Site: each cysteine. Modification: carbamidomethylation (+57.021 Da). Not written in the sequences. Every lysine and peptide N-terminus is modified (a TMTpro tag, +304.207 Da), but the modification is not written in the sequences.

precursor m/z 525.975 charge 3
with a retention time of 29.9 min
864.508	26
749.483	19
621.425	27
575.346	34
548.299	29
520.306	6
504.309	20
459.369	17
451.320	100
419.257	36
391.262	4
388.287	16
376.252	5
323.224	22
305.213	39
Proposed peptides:
#1 AQAHDGAGLK | very strong
Modifications: only the fixed ones
Molecular formula: C56[13C]14H116N16[15N]4O20
Intensity explained: 67%
Species: Homo sapiens
Order taken from the database: G6-A7, G8-L9
Peak identities:
cleaved tag	305.213
b1	376.252
y1	451.320
b2	504.309
b3	575.346
y3	621.425
y5	749.483
y6	864.508

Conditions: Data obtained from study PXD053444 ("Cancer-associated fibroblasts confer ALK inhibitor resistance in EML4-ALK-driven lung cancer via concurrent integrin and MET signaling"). The origin of the sample is Homo sapiens. Sample details: run type: fraction series; extract: whole proteome (no phospho-enrichment); tmt channels: vehicle (DMSO) or ALK inhibitor (AL1), monoculture or coculture with fibroblasts, 4 replicates each; fraction: 13. Proteins were proteolysed with trypsin. Note that the instrument was Q Exactive.